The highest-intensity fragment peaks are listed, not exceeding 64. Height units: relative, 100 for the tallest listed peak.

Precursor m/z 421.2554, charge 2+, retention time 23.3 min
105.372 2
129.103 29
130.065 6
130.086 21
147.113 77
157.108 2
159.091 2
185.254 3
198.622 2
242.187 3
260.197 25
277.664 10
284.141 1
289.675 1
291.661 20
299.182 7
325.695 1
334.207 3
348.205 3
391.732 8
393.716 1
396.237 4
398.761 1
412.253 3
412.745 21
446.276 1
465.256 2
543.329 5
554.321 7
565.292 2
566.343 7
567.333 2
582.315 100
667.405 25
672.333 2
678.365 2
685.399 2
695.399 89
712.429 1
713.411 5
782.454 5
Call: RAAPWIK, 98%
Modifications: none
Precursor mass error: -0.9 ppm
Matched intensity: 87%
Cleavages seen: 5 of 6
Assigned peaks: {"y1-H2O": 129.10, "y1-NH3": 130.09, "y1": 147.11, "Imm-W": 159.09, "b4^2": 198.62, "y2-H2O": 242.19, "y2": 260.20, "int PW": 284.14, "b5^2": 291.66, "b3": 299.18, "b6^2": 348.21, "b4": 396.24, "precursor-H2O^2": 412.25, "precursor-NH3^2": 412.75, "y3": 446.28, "y4": 543.33, "a5": 554.32, "b5-NH3": 565.29, "b5": 582.32, "a6": 667.41, "y6": 685.40, "b6": 695.40}

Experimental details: The sample: run type: standard. Dissociation method: HCD. Source: synthetic peptides.